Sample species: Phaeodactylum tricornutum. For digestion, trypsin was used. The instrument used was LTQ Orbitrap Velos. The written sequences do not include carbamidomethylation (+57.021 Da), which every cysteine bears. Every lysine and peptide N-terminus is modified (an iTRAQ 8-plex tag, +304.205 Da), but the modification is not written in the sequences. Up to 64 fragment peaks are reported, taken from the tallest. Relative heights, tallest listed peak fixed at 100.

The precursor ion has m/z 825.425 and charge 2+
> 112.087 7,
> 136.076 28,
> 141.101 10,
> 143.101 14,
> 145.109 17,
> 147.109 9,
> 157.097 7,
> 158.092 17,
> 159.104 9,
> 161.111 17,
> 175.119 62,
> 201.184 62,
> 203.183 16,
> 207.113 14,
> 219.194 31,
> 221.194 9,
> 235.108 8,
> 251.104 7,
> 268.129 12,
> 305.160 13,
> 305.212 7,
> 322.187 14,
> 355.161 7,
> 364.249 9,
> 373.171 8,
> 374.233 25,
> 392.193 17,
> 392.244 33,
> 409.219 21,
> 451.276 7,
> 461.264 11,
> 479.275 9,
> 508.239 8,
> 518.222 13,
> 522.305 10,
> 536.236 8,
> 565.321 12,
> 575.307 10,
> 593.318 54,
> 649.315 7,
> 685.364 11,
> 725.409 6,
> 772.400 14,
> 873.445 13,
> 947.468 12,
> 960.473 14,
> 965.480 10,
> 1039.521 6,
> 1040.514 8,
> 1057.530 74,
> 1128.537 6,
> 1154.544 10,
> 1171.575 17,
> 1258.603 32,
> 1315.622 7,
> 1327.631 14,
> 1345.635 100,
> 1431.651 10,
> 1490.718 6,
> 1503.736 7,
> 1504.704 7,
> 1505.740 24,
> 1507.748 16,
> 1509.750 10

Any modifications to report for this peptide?
Nope.

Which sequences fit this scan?
SSNPSTSYISFR
Confidence: confident

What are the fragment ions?
112.087 imm(R-NH3)
136.076 imm(Y)
158.092 y1-NH3
175.119 y1
207.113 int. SF-CO
235.108 int. SF
251.104 int. SY
305.160 y2-NH3
305.212 intact tag
322.187 y2
364.249 a1
373.171 int. PSTS
392.193 y3-NH3
392.244 b1
409.219 y3
451.276 a2
461.264 b2-H2O
479.275 b2
522.305 y4
536.236 int. PSTSY
565.321 a3
575.307 b3-H2O
593.318 b3
649.315 int. PSTSYI
685.364 y5
772.400 y6
873.445 y7
947.468 b7-H2O
960.473 y8
965.480 b7
1039.521 y9-H2O
1040.514 y9-NH3
1057.530 y9
1128.537 b8
1154.544 y10-NH3
1171.575 y10
1258.603 y11